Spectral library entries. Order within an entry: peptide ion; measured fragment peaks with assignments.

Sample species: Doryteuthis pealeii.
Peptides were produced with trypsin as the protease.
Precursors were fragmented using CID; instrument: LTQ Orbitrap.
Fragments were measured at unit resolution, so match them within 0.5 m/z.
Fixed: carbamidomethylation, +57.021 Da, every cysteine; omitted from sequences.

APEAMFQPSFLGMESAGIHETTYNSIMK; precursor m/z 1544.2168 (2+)
605.3 7
775.5 13 b7
885.6 3
957.6 8 y8
969.3 4
1008.5 4
1097.4 14
1157.2 4 y21²⁺
1212.6 4
1219.1 5
1221.0 3 y22²⁺
1223.5 16 y10
1228.6 4
1229.6 4
1248.0 5
1294.8 7 y23²⁺
1305.5 4
1342.7 4
1360.1 5 y24²⁺
1384.7 4
1386.8 4
1393.5 10 y12
1395.6 18 y25²⁺
1398.5 28
1405.6 6
1413.4 13
1414.3 10
1418.8 8
1419.8 6
1427.8 3
1451.1 10 y26-H2O²⁺
1460.2 33 y26²⁺
1464.7 8 y13
1467.9 4
1471.1 8 b27²⁺
1479.0 4
1480.2 12
1484.7 7
1485.6 5
1526.4 16
1532.3 3
1533.1 5
1535.1 100 precursor-H2O²⁺
1535.9 29
1536.8 4
1551.6 5 y14
1555.5 8
1584.8 5
1602.6 5
1668.7 11
1669.7 6
1673.7 6
1674.7 10
1676.5 6
1681.1 7
1694.5 4
1745.4 4
1782.6 7
1864.6 8
1868.8 27 y17
1895.1 4
1981.9 7 y18
1989.8 9
1990.9 12
P(correct): 99%